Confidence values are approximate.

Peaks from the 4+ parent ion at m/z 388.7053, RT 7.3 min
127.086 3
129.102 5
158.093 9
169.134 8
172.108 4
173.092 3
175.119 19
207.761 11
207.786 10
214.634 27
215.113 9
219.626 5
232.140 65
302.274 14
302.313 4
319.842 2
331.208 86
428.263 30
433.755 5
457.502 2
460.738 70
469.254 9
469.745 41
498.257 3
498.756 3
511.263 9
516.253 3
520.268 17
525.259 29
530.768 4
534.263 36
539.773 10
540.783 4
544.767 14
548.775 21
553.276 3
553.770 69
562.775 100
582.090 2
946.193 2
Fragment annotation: [(158.093, "y1-NH3+"), (175.119, "y1+"), (214.634, "y4++"), (215.113, "y2-NH3+"), (219.626, "b4-H2O++"), (232.140, "y2+"), (331.208, "y3+"), (428.263, "y4+"), (460.738, "b9-H2O++"), (469.745, "b9++"), (511.263, "y10-H2O++"), (520.268, "y10++"), (525.259, "b10-H2O++"), (534.263, "b10++"), (539.773, "y11-H2O++"), (548.775, "y11++"), (553.770, "b11-H2O++"), (562.775, "b11++")]
Peptide call: EGLRGPRGDQ[Deamidated]GPVGR
Posterior probability: 99%
PTMs: deamidation on Q10; Mass error: +0.5 ppm; Explained intensity: 85%; Protein: Collagen alpha-2(I) chain (COL1A2, P08123); Protein positions: 816-830; Protein's organism: Homo sapiens; Order not fixed by the main ion series: E1-R4, P6-D9

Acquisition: Sample: Homo sapiens. Conditions of this sample: material: sural nerve. The protease used was trypsin. Fragment spectra were generated by HCD and measured on Q Exactive HF.